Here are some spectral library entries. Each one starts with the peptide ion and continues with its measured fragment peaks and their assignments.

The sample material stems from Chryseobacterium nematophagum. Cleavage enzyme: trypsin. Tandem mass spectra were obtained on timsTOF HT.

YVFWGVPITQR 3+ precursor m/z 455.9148
262.1188 | 4
264.1438 | 7
269.1440 | 4
299.1693 | 8 <y5-17^2+>
306.1582 | 4
307.1744 | 4
308.1906 | 5
365.1896 | 5
391.1661 | 6
391.1802 | 14
398.1908 | 3
404.2214 | 31 <y3>
404.2328 | 7
406.2316 | 4
408.1685 | 4
440.2528 | 4 <int(PITQ)>
461.2226 | 4
462.2505 | 5
478.2481 | 4
479.2177 | 5
496.2570 | 4
500.2893 | 3 <y4-17>
506.2394 | 7
517.3026 | 33 <y4>
517.3173 | 22
526.2339 | 3
550.2953 | 4
562.3109 | 5
570.3293 | 4
570.3506 | 5
580.2867 | 4
596.3474 | 4 <y5-18>
597.3253 | 6 <y5-17>
614.3353 | 4
614.3626 | 100 <y5>
625.3174 | 5
653.3070 | 22 <b5>
654.3289 | 4
770.4510 | 13 <y7>
849.4323 | 4 <b7>
Reliability: 99%

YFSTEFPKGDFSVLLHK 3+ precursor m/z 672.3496
283.1426 | 15 <a2>
311.1411 | 6 <b2>
322.1884 | 5
472.2871 | 3
487.2214 | 3
510.3410 | 3 <y4>
533.2867 | 4
563.2504 | 3
635.8484 | 5
666.6747 | 3 <precursor-17^3+>
684.3519 | 4
688.4071 | 3
693.3716 | 4
758.9167 | 3 <y13^2+>
799.4325 | 4
840.4703 | 4
1015.5601 | 7 <y9>
1222.6875 | 4 <y11-18>
1240.7129 | 30 <y11>
1387.7787 | 17 <y12>
1428.7689 | 5
1469.7587 | 3
1481.7739 | 10
1485.7830 | 3
1498.8101 | 5 <y13-18>
1558.7864 | 6
1617.8682 | 18 <y14>
1651.8507 | 7
1686.8839 | 12 <y15-18>
1704.9005 | 100 <y15>
1818.0065 | 6
1835.9547 | 3
1835.9637 | 3
1851.9679 | 26 <y16>
1853.9703 | 6
1883.9767 | 4
1979.0182 | 5
1997.0475 | 5
2015.9014 | 5
2017.1187 | 5
Reliability: 99%